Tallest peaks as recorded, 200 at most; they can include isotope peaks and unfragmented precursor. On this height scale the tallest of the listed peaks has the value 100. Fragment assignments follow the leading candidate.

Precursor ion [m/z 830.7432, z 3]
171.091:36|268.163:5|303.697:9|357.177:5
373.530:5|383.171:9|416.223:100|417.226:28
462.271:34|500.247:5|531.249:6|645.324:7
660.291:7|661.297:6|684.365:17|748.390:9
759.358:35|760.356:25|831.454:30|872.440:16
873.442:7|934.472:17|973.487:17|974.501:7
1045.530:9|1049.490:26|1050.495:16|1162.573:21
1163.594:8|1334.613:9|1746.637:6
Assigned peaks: 416.223 -> y4 | 417.226 -> y4 13C | 531.249 -> y5 | 660.291 -> y6 | 759.358 -> y7 | 760.356 -> y7 13C | 872.440 -> y8 | 873.442 -> y8 13C | 973.487 -> y9
Top candidate: LTFGGEDLGWEGALATIVEDPGSR (0.90)
Theoretical neutral mass: 2489.2074 Da; Error: +0.1 ppm; Explained intensity: 45%; Bond coverage: 6 of 23; Neutral mass: 2489.208 Da; Stretches of unproven order: L1-A15, P21-R24

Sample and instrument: Taxonomy: Amycolatopsis mediterranei S699. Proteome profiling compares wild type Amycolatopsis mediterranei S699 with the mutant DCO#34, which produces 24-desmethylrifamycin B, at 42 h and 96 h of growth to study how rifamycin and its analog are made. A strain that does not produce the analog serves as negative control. Sample conditions: material: cells. Cleavage enzyme: trypsin. Note that the instrument was Q Exactive.